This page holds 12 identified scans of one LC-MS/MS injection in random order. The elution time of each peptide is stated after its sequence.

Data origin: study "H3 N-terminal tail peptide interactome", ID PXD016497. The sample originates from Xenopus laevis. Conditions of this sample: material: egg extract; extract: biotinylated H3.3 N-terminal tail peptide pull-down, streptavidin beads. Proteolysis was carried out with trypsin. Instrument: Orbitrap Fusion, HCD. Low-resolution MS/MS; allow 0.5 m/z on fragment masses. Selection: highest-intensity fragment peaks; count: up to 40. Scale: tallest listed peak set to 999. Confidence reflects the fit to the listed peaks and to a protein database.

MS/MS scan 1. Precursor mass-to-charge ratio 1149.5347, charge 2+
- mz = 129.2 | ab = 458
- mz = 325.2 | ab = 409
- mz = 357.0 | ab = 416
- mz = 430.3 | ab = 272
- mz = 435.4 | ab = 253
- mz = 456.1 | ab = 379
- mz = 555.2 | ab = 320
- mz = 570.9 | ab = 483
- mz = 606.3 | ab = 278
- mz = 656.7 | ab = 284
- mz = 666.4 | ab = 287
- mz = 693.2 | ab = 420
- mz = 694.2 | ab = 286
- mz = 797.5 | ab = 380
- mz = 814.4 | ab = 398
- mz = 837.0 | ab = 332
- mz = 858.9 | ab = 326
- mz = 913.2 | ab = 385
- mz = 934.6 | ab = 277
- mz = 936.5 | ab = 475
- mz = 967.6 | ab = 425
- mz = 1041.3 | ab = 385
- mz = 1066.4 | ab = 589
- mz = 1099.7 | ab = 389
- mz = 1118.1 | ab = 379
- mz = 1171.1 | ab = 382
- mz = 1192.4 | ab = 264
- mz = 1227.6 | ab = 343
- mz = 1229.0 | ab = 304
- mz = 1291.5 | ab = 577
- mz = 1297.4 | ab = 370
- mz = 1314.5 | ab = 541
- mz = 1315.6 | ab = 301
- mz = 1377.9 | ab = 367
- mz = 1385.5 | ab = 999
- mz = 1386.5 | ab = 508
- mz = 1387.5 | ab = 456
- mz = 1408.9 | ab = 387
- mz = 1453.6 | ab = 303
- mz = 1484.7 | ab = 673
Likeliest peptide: LTQSPCALVASQYGWSGNMER
Certainty: 99%
Ion assignments: {"325.2": "b3-18", "430.3": "b4", "435.4": "y3", "606.3": "y5", "693.2": "y6", "814.4": "b8", "934.6": "y17^2", "936.5": "y8", "1227.6": "y10", "1314.5": "y11", "1315.6": "y11 isotope", "1385.5": "y12", "1386.5": "y12 isotope", "1484.7": "y13"}
tR = 73.9 min

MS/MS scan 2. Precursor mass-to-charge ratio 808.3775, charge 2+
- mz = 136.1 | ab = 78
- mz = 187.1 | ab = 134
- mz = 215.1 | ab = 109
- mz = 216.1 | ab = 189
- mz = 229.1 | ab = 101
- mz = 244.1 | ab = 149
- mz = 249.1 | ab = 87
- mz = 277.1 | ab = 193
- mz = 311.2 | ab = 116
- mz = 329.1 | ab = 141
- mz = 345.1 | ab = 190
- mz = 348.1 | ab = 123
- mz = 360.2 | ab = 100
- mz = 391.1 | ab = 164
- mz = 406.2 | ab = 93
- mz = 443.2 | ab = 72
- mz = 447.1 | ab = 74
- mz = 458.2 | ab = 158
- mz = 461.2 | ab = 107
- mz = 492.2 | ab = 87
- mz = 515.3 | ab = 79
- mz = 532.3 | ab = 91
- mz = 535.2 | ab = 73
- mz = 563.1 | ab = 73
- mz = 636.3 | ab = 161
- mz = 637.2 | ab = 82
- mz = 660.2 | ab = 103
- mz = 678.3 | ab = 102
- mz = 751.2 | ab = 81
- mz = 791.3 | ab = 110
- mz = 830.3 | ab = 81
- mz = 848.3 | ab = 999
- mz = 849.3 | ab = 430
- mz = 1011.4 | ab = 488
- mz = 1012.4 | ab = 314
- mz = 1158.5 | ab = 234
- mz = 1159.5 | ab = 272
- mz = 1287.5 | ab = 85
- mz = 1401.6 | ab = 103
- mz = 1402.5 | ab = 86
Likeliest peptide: ITNEFYPDTEGTTK
Certainty: 99%
Ion assignments: {"136.1": "imm(Y)", "187.1": "a2", "215.1": "b2", "311.2": "b3-18", "329.1": "b3", "406.2": "y4", "458.2": "b4", "535.2": "y5", "636.3": "y6", "637.2": "y6 isotope", "751.2": "y7 or b6-17", "830.3": "y8-18", "848.3": "y8", "849.3": "y8 isotope", "1011.4": "y9", "1012.4": "y9 isotope", "1158.5": "y10", "1287.5": "y11", "1401.6": "y12", "1402.5": "y12 isotope"}
tR = 36.9 min

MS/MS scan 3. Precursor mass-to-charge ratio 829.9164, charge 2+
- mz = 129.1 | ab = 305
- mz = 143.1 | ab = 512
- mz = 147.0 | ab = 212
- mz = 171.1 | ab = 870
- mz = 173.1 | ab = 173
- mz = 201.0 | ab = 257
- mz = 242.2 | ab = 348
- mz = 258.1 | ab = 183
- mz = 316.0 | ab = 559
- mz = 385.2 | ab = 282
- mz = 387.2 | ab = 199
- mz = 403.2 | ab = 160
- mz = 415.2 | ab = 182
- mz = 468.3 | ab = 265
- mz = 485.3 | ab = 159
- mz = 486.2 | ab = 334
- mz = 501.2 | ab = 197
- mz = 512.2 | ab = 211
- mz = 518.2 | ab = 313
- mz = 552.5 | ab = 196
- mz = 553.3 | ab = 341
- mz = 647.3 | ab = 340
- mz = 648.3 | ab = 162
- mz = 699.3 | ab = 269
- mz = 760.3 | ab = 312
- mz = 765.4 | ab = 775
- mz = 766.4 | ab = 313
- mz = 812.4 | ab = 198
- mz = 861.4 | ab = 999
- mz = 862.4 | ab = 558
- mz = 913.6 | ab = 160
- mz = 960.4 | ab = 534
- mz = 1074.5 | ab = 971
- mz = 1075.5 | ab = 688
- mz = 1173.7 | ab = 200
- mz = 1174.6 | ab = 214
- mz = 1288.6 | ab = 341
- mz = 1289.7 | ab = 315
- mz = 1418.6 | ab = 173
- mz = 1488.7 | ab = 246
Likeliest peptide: AVAEDVNVTLEDQQK
Certainty: 99%
Ion assignments: {"129.1": "y1-18", "143.1": "a2", "147.0": "y1", "171.1": "b2", "242.2": "b3", "258.1": "y2-17", "385.2": "y3-18", "403.2": "y3", "468.3": "b5-18", "486.2": "b5", "501.2": "y4-17", "518.2": "y4", "647.3": "y5", "648.3": "y5 isotope", "699.3": "b7", "760.3": "y6", "861.4": "y7", "862.4": "y7 isotope", "960.4": "y8", "1074.5": "y9", "1075.5": "y9 isotope", "1173.7": "y10", "1288.6": "y11", "1289.7": "y11 isotope", "1488.7": "y13"}
tR = 38.6 min

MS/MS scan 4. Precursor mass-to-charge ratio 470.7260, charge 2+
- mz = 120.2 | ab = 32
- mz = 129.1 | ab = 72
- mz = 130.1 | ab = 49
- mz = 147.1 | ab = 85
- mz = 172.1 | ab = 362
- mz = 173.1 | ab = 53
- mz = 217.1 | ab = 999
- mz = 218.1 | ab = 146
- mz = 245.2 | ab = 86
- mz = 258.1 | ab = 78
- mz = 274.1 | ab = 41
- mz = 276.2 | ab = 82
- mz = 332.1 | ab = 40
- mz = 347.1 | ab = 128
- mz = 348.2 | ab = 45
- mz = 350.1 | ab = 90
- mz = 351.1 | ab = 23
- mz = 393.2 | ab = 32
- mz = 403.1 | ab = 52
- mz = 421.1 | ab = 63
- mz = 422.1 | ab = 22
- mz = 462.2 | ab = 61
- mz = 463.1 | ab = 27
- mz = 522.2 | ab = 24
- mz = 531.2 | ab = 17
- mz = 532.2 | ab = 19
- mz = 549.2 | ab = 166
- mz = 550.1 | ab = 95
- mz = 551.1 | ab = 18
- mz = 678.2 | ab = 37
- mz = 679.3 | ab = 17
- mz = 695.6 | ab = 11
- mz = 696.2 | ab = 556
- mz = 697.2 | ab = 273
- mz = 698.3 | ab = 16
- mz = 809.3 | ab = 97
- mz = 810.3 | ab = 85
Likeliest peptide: MIFSDAEK
Certainty: 99%
Ion assignments: {"120.2": "imm(F)", "129.1": "y1-18", "147.1": "y1", "217.1": "a2", "245.2": "b2", "258.1": "y2-18", "276.2": "y2", "347.1": "y3", "531.2": "y5-18", "532.2": "y5-17", "549.2": "y5", "678.2": "y6-18", "696.2": "y6", "697.2": "y6 isotope", "809.3": "y7"}
tR = 26.7 min

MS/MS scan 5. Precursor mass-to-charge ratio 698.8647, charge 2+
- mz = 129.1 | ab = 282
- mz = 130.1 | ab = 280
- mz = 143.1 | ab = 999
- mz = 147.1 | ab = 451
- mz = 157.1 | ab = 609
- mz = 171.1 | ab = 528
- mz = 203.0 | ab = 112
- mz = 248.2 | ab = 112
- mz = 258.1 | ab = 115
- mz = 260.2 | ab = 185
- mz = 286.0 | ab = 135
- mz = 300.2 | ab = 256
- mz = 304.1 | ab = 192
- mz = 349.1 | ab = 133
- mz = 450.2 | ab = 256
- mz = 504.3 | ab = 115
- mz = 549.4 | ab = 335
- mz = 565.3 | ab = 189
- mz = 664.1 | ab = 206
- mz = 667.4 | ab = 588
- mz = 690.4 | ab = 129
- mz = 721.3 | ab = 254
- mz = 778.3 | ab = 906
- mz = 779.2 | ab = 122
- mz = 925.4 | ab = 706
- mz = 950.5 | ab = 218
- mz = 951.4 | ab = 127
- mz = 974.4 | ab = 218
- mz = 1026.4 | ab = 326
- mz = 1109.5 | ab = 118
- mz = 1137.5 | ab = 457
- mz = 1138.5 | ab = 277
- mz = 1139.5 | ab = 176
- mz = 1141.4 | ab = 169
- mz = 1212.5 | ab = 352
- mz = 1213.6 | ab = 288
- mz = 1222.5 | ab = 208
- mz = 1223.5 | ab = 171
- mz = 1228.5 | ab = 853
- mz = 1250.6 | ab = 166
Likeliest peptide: AIDFAERNGYIK
Certainty: 99%
Ion assignments: {"129.1": "y1-18", "147.1": "y1", "157.1": "a2", "260.2": "y2", "300.2": "b3", "549.4": "y9^2", "950.5": "y8", "951.4": "y8 isotope", "974.4": "b9", "1109.5": "a10", "1137.5": "b10", "1138.5": "b10 isotope", "1212.5": "y10", "1213.6": "y10 isotope", "1250.6": "b11"}
tR = 32.0 min

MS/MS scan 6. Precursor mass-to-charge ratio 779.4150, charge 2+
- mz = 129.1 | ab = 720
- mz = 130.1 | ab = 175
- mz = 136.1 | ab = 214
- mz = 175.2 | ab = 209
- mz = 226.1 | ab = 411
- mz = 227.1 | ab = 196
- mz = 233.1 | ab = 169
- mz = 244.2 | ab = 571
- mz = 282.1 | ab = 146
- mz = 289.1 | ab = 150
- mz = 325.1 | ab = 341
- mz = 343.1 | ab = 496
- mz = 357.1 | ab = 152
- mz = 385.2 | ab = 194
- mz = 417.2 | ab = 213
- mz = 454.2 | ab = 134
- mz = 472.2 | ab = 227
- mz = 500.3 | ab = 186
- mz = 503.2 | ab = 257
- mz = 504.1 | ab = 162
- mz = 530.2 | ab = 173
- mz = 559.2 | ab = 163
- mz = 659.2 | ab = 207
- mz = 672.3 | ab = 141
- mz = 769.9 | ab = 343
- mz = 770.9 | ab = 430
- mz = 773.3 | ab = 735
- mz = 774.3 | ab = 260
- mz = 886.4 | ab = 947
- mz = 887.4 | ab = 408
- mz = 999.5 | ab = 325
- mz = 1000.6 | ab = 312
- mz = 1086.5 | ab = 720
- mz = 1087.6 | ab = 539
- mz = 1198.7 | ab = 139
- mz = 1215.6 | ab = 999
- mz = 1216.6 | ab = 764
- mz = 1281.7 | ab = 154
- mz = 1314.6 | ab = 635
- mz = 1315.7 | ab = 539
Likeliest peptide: DKVESIINEIQNR
Certainty: 99%
Ion assignments: {"175.2": "y1", "226.1": "b2-18", "244.2": "b2", "289.1": "y2", "325.1": "b3-18", "343.1": "b3", "417.2": "y3", "454.2": "b4-18", "472.2": "b4", "500.3": "y8^2", "530.2": "y4", "559.2": "b5", "659.2": "y5", "672.3": "b6", "773.3": "y6", "774.3": "y6 isotope", "886.4": "y7", "887.4": "y7 isotope", "999.5": "y8", "1086.5": "y9", "1087.6": "y9 isotope", "1215.6": "y10", "1216.6": "y10 isotope", "1314.6": "y11", "1315.7": "y11 isotope"}
tR = 54.6 min

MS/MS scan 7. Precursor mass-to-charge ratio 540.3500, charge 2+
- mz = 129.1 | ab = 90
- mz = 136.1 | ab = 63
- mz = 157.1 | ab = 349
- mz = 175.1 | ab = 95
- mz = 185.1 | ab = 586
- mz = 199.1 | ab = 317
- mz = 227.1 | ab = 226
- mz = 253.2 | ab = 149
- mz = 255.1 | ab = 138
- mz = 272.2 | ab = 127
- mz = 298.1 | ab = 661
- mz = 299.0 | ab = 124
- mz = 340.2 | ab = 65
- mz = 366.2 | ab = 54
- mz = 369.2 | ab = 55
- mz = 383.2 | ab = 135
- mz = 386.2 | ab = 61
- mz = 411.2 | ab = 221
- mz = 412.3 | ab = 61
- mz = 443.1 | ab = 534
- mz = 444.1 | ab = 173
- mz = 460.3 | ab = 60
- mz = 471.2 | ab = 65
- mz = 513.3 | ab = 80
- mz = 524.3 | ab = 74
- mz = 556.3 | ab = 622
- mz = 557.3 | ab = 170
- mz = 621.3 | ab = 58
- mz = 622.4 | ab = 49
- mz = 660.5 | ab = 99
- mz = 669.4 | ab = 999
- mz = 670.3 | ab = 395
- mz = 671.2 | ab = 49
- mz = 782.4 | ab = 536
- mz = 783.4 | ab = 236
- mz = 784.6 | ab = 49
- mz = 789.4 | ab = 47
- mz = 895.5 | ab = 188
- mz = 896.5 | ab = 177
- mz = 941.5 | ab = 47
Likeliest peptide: ALLILIGNPR
Certainty: 99%
Ion assignments: {"157.1": "a2 or y1-18", "175.1": "y1", "185.1": "b2", "255.1": "y2-17", "272.2": "y2", "298.1": "b3", "369.2": "y3-17", "383.2": "a4", "386.2": "y3", "411.2": "b4", "412.3": "b4 isotope", "443.1": "y4", "444.1": "y4 isotope", "524.3": "b5", "556.3": "y5", "557.3": "y5 isotope", "669.4": "y6", "670.3": "y6 isotope", "782.4": "y7", "783.4": "y7 isotope", "895.5": "y8"}
tR = 69.4 min

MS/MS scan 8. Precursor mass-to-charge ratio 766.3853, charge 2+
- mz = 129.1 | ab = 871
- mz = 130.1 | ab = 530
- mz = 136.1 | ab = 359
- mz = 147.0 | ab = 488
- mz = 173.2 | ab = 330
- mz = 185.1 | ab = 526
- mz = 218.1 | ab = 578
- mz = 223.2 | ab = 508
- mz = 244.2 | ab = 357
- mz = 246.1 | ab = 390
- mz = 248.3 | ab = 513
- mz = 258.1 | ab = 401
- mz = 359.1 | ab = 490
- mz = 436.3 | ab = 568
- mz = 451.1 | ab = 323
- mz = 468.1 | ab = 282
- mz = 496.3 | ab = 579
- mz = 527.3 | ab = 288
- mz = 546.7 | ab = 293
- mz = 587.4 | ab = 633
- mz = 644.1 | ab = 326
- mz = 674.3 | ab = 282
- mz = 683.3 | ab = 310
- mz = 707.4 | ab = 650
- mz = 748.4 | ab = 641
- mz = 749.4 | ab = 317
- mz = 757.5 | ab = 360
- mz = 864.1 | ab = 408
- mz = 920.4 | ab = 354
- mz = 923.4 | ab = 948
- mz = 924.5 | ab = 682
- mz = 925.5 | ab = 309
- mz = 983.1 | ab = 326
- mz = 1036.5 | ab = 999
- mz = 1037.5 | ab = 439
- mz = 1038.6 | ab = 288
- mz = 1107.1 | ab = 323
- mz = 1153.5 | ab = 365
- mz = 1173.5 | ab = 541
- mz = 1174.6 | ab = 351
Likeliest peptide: NMLHITDTGIGMTK
Certainty: 99%
Ion assignments: {"129.1": "y1-18", "147.0": "y1", "218.1": "a2", "246.1": "b2", "248.3": "y2", "359.1": "b3", "436.3": "y4", "468.1": "a4", "496.3": "b4", "587.4": "y11^2", "644.1": "y12^2", "707.4": "y7", "757.5": "precursor-18^2", "923.4": "y9", "924.5": "y9 isotope", "1036.5": "y10", "1037.5": "y10 isotope", "1153.5": "b11", "1173.5": "y11", "1174.6": "y11 isotope"}
tR = 45.3 min

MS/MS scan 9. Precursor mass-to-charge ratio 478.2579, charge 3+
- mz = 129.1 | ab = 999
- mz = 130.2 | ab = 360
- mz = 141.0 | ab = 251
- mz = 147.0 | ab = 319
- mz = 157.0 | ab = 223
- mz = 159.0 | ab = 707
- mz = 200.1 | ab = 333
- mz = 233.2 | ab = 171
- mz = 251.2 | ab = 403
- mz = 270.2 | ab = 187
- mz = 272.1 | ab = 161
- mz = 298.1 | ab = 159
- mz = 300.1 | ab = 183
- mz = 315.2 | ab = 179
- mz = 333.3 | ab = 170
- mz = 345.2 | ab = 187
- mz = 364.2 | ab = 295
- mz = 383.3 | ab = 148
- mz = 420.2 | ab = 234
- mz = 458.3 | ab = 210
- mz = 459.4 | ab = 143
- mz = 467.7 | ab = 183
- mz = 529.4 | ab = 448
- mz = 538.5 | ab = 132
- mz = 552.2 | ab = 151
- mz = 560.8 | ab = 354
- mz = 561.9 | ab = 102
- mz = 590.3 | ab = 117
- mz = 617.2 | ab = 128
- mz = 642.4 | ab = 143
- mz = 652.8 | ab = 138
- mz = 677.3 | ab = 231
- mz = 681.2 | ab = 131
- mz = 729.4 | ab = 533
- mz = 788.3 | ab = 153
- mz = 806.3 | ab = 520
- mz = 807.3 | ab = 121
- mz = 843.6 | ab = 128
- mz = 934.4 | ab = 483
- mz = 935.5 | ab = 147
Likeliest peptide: AGALWKESGLSWK
Certainty: 99%
Ion assignments: {"129.1": "b2", "147.0": "y1", "157.0": "b4^2", "159.0": "imm(W)", "200.1": "b3", "315.2": "y2-18", "333.3": "y2", "420.2": "y3", "467.7": "y8^2", "560.8": "y9^2", "590.3": "y5", "617.2": "y10^2", "652.8": "y11^2", "677.3": "y6", "681.2": "y12^2", "788.3": "y7-18", "806.3": "y7", "807.3": "y7 isotope", "934.4": "y8", "935.5": "y8 isotope"}
tR = 45.8 min

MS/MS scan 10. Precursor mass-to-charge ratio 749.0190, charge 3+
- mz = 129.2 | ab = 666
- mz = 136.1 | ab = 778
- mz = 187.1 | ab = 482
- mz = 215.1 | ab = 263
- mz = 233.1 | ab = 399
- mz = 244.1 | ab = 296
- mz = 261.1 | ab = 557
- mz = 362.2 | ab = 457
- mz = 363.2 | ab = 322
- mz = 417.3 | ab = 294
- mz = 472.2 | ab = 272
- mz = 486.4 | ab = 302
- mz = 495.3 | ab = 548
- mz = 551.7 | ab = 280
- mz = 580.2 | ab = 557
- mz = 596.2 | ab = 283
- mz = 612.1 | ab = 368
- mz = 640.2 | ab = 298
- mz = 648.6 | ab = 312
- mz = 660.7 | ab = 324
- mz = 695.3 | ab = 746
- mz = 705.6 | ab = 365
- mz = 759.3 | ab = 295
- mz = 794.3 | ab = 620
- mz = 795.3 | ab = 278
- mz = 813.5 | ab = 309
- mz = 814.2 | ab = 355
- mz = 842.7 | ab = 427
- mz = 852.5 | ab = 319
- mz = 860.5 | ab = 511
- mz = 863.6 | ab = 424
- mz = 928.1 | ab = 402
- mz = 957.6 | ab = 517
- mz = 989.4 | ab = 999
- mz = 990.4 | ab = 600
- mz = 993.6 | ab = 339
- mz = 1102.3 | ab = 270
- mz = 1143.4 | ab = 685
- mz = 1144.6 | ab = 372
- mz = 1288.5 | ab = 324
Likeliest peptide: NRPDEFTELGEYVDAFSQK
Certainty: 99%
Ion assignments: {"136.1": "imm(Y)", "362.2": "y3", "495.3": "b8^2", "551.7": "b9^2", "580.2": "y5", "612.1": "b5", "695.3": "y6", "759.3": "b6", "794.3": "y7", "795.3": "y7 isotope", "957.6": "y8", "989.4": "b8", "990.4": "b8 isotope", "1102.3": "b9", "1143.4": "y10", "1144.6": "y10 isotope", "1288.5": "b11"}
tR = 80.7 min

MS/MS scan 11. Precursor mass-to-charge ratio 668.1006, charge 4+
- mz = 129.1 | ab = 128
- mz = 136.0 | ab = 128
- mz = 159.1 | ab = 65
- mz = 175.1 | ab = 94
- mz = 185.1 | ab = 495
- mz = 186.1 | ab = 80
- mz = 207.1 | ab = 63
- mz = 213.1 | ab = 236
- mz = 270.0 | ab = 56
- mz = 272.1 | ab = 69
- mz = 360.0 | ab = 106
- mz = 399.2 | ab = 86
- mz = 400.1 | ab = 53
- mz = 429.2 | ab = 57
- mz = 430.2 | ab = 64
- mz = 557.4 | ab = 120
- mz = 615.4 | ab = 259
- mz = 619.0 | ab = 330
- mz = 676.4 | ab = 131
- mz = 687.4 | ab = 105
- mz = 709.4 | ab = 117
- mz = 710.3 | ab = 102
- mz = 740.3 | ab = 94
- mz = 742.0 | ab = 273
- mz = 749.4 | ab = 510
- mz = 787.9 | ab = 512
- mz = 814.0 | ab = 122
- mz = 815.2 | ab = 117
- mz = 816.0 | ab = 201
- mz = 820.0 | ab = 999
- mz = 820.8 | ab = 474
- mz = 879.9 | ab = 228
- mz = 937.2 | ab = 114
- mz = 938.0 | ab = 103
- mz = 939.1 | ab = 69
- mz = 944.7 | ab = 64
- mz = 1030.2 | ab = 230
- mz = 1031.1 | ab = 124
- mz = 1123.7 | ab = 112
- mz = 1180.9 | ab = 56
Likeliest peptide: IVPDGEWDKFMDALREPLPATIR
Certainty: 99%
Ion assignments: {"159.1": "imm(W)", "175.1": "y1", "185.1": "a2", "213.1": "b2", "399.2": "b7^2", "557.4": "y5", "619.0": "y11^2", "676.4": "y12^2", "687.4": "y17^3", "742.0": "y13^2", "749.4": "y19^3", "820.0": "y21^3", "879.9": "y15^2", "937.2": "y16^2", "1030.2": "y17^2", "1180.9": "y20^2"}
tR = 94.4 min

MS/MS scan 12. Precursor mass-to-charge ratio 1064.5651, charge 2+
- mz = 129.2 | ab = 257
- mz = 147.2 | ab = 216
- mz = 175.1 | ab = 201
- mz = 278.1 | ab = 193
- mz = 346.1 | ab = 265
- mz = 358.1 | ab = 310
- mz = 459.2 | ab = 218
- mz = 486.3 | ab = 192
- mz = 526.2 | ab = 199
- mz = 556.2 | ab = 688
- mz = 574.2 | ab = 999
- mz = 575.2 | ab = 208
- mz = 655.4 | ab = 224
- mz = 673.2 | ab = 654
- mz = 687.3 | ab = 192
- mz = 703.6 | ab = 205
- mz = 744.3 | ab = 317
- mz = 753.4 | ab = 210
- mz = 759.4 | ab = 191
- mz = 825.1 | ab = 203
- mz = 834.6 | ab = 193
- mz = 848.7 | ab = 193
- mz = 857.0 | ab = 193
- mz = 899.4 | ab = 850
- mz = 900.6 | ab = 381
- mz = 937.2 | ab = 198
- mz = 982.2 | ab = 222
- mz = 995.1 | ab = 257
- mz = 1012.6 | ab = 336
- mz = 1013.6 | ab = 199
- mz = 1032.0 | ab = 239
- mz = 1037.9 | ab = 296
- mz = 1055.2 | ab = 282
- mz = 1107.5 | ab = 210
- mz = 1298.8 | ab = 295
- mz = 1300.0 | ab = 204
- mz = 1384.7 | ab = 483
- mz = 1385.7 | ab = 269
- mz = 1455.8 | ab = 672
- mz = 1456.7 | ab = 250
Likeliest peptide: (pyro)-QVFTDVASGEVLPDLAEKVK
Certainty: 99%
Ion assignments: {"129.2": "y1-18", "147.2": "y1", "358.1": "b3", "459.2": "b4", "486.3": "y4-17", "556.2": "b5-18 or y10^2", "574.2": "b5 or y5", "655.4": "b6-18", "673.2": "b6", "687.3": "y6", "744.3": "b7", "899.4": "y8", "900.6": "y8 isotope", "1012.6": "y9", "1013.6": "y9 isotope", "1384.7": "y13", "1385.7": "y13 isotope", "1455.8": "y14", "1456.7": "y14 isotope"}
tR = 97.3 min